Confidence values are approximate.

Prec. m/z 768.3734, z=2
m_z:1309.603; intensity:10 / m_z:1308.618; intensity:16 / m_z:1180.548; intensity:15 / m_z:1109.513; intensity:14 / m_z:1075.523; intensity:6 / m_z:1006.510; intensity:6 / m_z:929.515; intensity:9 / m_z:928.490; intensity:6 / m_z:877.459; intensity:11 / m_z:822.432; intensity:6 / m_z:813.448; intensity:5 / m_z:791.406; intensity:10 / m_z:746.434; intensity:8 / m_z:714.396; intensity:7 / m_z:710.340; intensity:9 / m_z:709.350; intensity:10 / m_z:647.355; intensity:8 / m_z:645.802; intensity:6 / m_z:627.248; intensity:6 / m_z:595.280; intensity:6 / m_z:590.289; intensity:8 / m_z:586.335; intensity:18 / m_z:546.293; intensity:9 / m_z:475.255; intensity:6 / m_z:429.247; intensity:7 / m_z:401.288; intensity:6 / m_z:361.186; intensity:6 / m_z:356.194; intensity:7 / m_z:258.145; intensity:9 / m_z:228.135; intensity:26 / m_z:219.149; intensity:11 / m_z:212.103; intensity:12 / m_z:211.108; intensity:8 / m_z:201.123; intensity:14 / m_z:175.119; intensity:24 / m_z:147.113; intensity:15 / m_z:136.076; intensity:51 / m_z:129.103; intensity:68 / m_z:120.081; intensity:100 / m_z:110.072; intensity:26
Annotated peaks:
175.119 → y1
401.288 → y3
647.355 → y5
877.459 → y7
1006.510 → y8
1109.513 → y9
1180.548 → y10
1308.618 → y11
228.135 → b2
356.194 → b3
645.802 → y11-18^2
211.108 → b2-17
Likeliest peptide: VQQACEMVMDILR, 99%
Chemical formula: C63H110N18O20S3 | Calculated monoisotopic mass: 1534.7306 Da | Explained intensity: 25% | Backbone bonds with an ion: 8 of 12 | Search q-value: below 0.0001 | Taxon: Mus musculus | Neutral mass: 1534.732 Da | Stretches of unproven order: V1-Q2, M7-V8, M9-D10

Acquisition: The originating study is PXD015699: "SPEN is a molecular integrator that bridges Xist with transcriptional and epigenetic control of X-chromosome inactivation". The material is from Mus musculus. Experimental condition: material: nuclear extract; extract: GFP-trap immunoprecipitate. Digest: trypsin. The instrument in this experiment was Q Exactive HF-X; ions were fragmented by HCD.